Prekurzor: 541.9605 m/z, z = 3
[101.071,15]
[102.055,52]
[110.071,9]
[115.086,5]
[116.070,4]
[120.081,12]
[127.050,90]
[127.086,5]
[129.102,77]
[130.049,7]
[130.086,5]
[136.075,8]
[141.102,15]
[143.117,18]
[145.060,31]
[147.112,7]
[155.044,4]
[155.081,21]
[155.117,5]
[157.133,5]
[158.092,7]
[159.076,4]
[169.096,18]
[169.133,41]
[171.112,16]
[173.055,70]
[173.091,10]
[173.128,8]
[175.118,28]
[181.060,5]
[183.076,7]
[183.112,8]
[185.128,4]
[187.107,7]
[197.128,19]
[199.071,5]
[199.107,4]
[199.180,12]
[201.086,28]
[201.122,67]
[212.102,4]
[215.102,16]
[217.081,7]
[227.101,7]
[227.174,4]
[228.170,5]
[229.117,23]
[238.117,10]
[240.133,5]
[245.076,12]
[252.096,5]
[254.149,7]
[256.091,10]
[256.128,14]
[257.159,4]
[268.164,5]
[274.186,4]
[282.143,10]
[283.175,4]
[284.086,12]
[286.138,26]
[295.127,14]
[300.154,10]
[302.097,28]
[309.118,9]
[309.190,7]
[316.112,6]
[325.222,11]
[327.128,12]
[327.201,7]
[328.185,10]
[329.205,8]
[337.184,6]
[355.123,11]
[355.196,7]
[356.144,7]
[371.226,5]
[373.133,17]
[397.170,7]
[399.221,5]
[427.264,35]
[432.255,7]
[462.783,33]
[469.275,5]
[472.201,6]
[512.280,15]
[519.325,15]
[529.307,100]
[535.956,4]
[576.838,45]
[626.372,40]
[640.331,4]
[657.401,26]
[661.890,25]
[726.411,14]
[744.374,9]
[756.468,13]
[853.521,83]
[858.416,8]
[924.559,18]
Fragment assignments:
175.118: y1+ +R
274.186: y2+ +V
432.255: y4+ +GT
529.307: y5+ +P
657.401: y6+ +K
329.205: y6++
756.468: y7+ +V
853.521: y8+ +P
427.264: y8++
924.559: y9+ +A
462.783: y9++
519.325: y10++ +I
576.838: y11++ +D
626.372: y12++ +V
661.890: y13++ +A
726.411: y14++ +E
173.055: b2+ +GD
302.097: b3+ +E
373.133: b4+ +A
472.201: b5+ +V
158.092: y1-NH3+
257.159: y2-NH3+
512.280: y5-NH3+
155.044: b2-H2O+
284.086: b3-H2O+
355.123: b4-H2O+
145.060: a2+
535.956: parent-H2O+++
127.086: int. PG-CO
141.102: int. AP-CO
143.117: int. AV-CO
155.081: int. PG
157.133: int. IA-CO
159.076: int. GT
169.096: int. AP
169.133: int. PV-CO
171.112: int. AV
173.091: int. EA-CO
173.128: int. TV-CO
183.076: int. EA-H2O
183.112: int. TV-H2O
185.128: int. IA
187.107: int. VD-CO
197.128: int. PV
201.086: int. EA
201.122: int. TV
215.102: int. VD
217.081: int. DE-CO
228.170: int. VK
229.117: int. DI
238.117: int. PGT-H2O
245.076: int. DE
256.128: int. PGT
268.164: int. APV
282.143: int. EAV-H2O
283.175: int. KPG
286.138: int. AVD
300.154: int. EAV
316.112: int. DEA
325.222: int. PVK
328.185: int. VDI
355.196: int. PGTV
399.221: int. AVDI
102.055: imm E
ID: GDEAVDIAPVKPGTVR
Probability correct: 0.99
Matched intensity: 75%
Bond coverage: 13 of 15
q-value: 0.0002
Precursor neutral mass: 1622.860 Da
Stretches of unproven order: G1-D2, G13-T14

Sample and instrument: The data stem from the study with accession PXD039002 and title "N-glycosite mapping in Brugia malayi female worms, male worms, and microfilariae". Origin (species): Brugia malayi. Sample details: material: microfilariae; time: microfilariae; treatment: PNGase F deglycosylation in 18O water; extract: total tryptic peptides (no enrichment). Digestion enzyme: trypsin. MS/MS on Q Exactive, fragmentation by HCD.